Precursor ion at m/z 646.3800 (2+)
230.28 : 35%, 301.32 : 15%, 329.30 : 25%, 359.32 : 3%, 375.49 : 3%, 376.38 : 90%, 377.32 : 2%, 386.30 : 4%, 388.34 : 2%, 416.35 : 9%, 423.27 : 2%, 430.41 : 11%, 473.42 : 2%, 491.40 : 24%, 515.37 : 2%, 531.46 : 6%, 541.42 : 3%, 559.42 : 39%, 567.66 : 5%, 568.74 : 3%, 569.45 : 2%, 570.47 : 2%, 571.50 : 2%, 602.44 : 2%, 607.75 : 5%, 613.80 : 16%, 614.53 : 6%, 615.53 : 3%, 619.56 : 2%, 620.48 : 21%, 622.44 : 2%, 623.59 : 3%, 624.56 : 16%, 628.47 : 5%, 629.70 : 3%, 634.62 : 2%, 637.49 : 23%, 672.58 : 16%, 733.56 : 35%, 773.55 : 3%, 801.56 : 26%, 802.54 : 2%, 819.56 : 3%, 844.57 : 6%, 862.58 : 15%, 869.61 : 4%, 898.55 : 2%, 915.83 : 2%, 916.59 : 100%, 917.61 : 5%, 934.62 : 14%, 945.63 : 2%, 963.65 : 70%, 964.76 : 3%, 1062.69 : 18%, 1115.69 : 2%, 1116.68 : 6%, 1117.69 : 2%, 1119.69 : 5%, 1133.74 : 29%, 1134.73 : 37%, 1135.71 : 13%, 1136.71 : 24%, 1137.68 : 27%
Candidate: (+229.16)-VTELEDK(+229.16) (secure, 99%)
Modified residues: a TMT 6/10/11-plex tag on the N-terminus and a TMT 6/10/11-plex tag on K7
Formula: C51[13C]8H100N10[15N]2O19
Mass error: +1.4 ppm
Intensity explained: 63%
Taxon: Homo sapiens
Measured neutral mass: 1290.745 Da
Annotation:
230.28 : 35% unknown, 301.32 : 15% a1, 329.30 : 25% b1, 359.32 : 3% y1-NH3, 375.49 : 3% unknown, 376.38 : 90% y1, 377.32 : 2% y1 iso1, 386.30 : 4% unknown, 388.34 : 2% unknown, 416.35 : 9% unknown, 423.27 : 2% unknown, 430.41 : 11% b2, 473.42 : 2% unknown, 491.40 : 24% y2, 515.37 : 2% unknown, 531.46 : 6% a3, 541.42 : 3% b3-H2O, 559.42 : 39% b3, 567.66 : 5% unknown, 568.74 : 3% unknown, 569.45 : 2% unknown, 570.47 : 2% unknown, 571.50 : 2% unknown, 602.44 : 2% y3-H2O, 607.75 : 5% unknown, 613.80 : 16% unknown, 614.53 : 6% unknown, 615.53 : 3% unknown, 619.56 : 2% unknown, 620.48 : 21% y3, 622.44 : 2% unknown, 623.59 : 3% unknown, 624.56 : 16% unknown, 628.47 : 5% unknown, 629.70 : 3% unknown, 634.62 : 2% unknown, 637.49 : 23% p-H2O(2+), 672.58 : 16% b4, 733.56 : 35% y4, 773.55 : 3% a5, 801.56 : 26% b5, 802.54 : 2% b5 iso1, 819.56 : 3% unknown, 844.57 : 6% y5-H2O, 862.58 : 15% y5, 869.61 : 4% unknown, 898.55 : 2% b6-H2O, 915.83 : 2% unknown, 916.59 : 100% b6, 917.61 : 5% b6 iso1, 934.62 : 14% unknown, 945.63 : 2% y6-H2O, 963.65 : 70% y6, 964.76 : 3% y6 iso1, 1062.69 : 18% unknown, 1115.69 : 2% unknown, 1116.68 : 6% unknown, 1117.69 : 2% unknown, 1119.69 : 5% unknown, 1133.74 : 29% unknown, 1134.73 : 37% unknown, 1135.71 : 13% unknown, 1136.71 : 24% unknown, 1137.68 : 27% unknown

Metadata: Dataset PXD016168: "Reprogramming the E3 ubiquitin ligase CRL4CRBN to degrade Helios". Biological source: Homo sapiens. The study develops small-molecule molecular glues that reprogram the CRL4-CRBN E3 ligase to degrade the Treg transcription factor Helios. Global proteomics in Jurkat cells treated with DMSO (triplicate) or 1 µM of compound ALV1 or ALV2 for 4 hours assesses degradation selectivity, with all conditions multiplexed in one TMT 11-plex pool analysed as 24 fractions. Sample conditions: run type: fraction series; strain: Jurkat; material: cells; health: T-cell acute lymphoblastic leukemia cell line; time: 4 hours; tmt channels: vehicle (DMSO) x3, ALV1 1 µM, ALV2 1 µM; fraction: 22. Proteolysis: trypsin. Instrument and fragmentation method: Orbitrap Fusion Lumos, CID. Expect fragment mass errors of up to 0.5 m/z.